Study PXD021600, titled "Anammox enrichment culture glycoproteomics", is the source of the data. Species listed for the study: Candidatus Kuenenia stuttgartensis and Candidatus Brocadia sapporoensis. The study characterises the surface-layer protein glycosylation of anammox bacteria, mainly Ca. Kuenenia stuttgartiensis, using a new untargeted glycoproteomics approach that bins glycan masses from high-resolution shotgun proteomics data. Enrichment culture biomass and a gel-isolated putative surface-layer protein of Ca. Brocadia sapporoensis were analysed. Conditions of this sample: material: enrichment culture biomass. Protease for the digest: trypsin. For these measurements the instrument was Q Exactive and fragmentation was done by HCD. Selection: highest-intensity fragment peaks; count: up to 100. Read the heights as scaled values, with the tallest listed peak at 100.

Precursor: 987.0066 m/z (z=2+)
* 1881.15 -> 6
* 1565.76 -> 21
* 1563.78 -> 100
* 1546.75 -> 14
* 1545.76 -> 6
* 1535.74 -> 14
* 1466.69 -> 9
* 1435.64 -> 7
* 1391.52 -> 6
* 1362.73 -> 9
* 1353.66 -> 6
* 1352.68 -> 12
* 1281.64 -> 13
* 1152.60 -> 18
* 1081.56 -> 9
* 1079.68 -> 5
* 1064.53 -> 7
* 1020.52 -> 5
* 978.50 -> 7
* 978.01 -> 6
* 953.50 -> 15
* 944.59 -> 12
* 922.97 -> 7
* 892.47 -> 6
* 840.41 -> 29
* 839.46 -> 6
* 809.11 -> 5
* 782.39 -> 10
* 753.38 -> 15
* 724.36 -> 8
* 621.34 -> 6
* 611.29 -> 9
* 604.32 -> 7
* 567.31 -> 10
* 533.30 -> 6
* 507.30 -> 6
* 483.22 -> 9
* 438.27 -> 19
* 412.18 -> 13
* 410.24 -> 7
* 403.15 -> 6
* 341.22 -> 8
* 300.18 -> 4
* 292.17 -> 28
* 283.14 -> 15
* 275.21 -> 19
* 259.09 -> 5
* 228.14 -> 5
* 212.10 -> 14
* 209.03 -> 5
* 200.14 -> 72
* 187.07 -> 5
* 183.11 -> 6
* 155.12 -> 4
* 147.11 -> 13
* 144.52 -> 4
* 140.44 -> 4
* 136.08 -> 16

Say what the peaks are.
147.11: y1
275.21: y2
438.27: y3
567.31: y4
753.38: y6
840.41: y7
953.50: y8
1081.56: y9
1152.60: y10
1281.64: y11
1352.68: y12
1563.78: y14
782.39: y14++
410.24: b4
507.30: b5
621.34: b6
892.47: b9
1020.52: b10
1535.74: b15
1064.53: y9-NH3
1545.76: y14-H2O
1546.75: y14-NH3
922.97: y17-NH3++
604.32: b6-NH3
183.11: a2
978.01: precursor-H2O++
978.50: precursor-NH3++
187.07: int. GE
200.14: int. AK
212.10: int. PN
259.09: int. EE
283.14: int. PNA
292.17: int. YK
403.15: int. SGEE
412.18: int. PNAE
483.22: int. PNAEA
136.08: Imm-Y

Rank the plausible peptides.
(pyro)-QVAKPNAEAQLSGEEYKK
Certainty: secure, 99%
Close rivals: -